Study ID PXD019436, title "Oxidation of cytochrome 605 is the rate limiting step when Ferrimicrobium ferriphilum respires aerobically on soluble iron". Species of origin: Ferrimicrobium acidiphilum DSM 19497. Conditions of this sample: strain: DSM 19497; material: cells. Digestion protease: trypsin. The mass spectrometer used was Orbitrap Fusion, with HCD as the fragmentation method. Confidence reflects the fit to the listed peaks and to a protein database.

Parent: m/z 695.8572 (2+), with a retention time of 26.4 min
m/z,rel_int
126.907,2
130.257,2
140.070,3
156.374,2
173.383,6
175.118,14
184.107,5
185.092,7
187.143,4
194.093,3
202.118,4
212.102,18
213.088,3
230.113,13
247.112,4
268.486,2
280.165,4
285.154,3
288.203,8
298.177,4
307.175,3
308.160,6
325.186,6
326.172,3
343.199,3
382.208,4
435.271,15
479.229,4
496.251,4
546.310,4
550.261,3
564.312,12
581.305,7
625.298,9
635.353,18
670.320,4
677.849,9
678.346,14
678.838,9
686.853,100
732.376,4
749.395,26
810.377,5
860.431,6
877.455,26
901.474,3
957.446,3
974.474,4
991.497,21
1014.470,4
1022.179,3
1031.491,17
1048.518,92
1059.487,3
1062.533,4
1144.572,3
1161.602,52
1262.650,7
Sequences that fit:
1. QTIGNQNAEFIR (prob. 99%)
Elemental formula: C59H95N19O20
Calculated mass: 1389.7001 Da
Error: -0.2 ppm
Explained intensity: 79%
Bond coverage: 11 of 11
Protein's organism: Ferrimicrobium acidiphilum
Neutral mass: 1389.700 Da
Peak labels: {"686.853": "p-H2O^2", "1048.518": "y9", "1161.602": "y10", "749.395": "y6", "877.455": "y7", "991.497": "y8", "635.353": "y5", "212.102": "b2-H2O", "1031.491": "y9-NH3", "435.271": "y3", "175.118": "y1", "230.113": "b2", "564.312": "y4", "625.298": "b6-NH3", "288.203": "y2", "581.305": "y10^2", "1262.650": "y11", "860.431": "y7-NH3", "325.186": "b3-H2O", "810.377": "b8-NH3", "202.118": "a2", "974.474": "y8-NH3", "496.251": "y8^2", "382.208": "b4-H2O", "1144.572": "y10-NH3", "285.154": "int. IGN", "213.088": "b2-NH3", "343.199": "b3", "326.172": "b3-NH3"}